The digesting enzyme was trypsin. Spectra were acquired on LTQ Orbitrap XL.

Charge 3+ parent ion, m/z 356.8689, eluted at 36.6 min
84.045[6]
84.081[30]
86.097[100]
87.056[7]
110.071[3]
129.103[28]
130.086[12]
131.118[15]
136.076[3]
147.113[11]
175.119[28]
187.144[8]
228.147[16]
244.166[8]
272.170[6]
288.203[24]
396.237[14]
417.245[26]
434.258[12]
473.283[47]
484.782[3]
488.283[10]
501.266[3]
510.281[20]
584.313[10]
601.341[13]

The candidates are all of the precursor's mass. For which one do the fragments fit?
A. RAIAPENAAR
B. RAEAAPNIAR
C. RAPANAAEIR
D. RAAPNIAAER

C
b and y ions matched: 2 for A, 3 for B, 7 for C and 4 for D.

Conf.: 99%
Peaks accounted for: y1 (175.119), y2 (288.203), y3 (417.245), y4 (488.283), b2 (228.147), b4 (396.237), b5 (510.281), Imm-E-H2O (84.045), Imm-L/I (86.097), Imm-N (87.056)